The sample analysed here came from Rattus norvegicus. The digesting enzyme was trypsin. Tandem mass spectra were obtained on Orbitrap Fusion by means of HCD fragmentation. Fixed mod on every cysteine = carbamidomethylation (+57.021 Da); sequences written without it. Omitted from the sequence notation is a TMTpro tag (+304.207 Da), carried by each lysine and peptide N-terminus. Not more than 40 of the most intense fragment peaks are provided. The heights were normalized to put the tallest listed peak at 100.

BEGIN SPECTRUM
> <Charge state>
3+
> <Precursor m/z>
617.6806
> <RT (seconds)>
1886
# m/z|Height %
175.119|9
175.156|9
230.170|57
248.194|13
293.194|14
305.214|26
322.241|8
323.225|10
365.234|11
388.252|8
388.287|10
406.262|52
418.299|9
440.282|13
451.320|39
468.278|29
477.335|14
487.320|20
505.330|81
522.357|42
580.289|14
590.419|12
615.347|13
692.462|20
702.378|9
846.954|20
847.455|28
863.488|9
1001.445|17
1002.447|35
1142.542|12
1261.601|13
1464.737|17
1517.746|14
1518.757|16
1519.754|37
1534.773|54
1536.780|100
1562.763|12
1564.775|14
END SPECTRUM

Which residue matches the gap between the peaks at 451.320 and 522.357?
The separation is 71.037, consistent with alanine (A) at residue mass 71.037.

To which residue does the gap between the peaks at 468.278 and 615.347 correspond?
It works out to 147.069, which fits phenylalanine (F) (residue mass 147.068).

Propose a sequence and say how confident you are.
YFSERGDAVAK (0.99)

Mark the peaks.
305.214 intact tag | 440.282 a1 | 451.320 y1 | 468.278 b1 | 505.330 y2-NH3 | 522.357 y2 | 580.289 b7++ | 615.347 b2 | 692.462 y4 | 702.378 b3 | 1142.542 b7-NH3

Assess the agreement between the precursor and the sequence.
The theoretical m/z is 617.6801, which gives an error of +0.9 ppm.